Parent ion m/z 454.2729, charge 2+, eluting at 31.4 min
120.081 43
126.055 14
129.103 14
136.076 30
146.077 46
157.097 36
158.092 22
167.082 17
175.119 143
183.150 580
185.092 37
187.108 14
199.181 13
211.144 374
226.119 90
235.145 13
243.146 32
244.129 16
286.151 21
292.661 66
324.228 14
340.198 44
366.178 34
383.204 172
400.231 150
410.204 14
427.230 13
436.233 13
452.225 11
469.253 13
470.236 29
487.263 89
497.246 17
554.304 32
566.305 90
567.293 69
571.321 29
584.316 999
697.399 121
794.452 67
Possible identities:
1. LPIPSPQR (prob. 0.99)
PTMs: none
Formula: C41H70N12O11
Mass error: +2.8 ppm
Share of listed intensity explained: 89%
Cleavages seen: 6 of 7
Protein: Protein HIRA (HIRA, P54198)
Organism: Homo sapiens
Fragment annotation:
157.097 → PS-28 internal
158.092 → y1-17
167.082 → PS-18 internal
175.119 → y1
183.150 → a2
185.092 → PS internal
211.144 → b2
226.119 → PQ internal
286.151 → y2-17
292.661 → y5^2+
324.228 → b3
340.198 → y6-18^2+
383.204 → y3-17
400.231 → y3
410.204 → PSPQ internal
469.253 → y4-18
470.236 → y4-17
487.263 → y4
566.305 → y5-18
567.293 → y5-17
584.316 → y5
697.399 → y6
794.452 → y7

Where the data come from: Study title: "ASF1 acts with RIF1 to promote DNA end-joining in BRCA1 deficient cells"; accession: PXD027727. Organism(s): Homo sapiens. Sample conditions: strain: HEK293T; material: cells; genotype: overexpression of SFB-tagged ASF1A; treatment: bait: SFB-ASF1A; extract: tandem affinity purification. Proteins were subjected to digestion with trypsin. The instrument was Q Exactive HF, and the fragmentation method was HCD.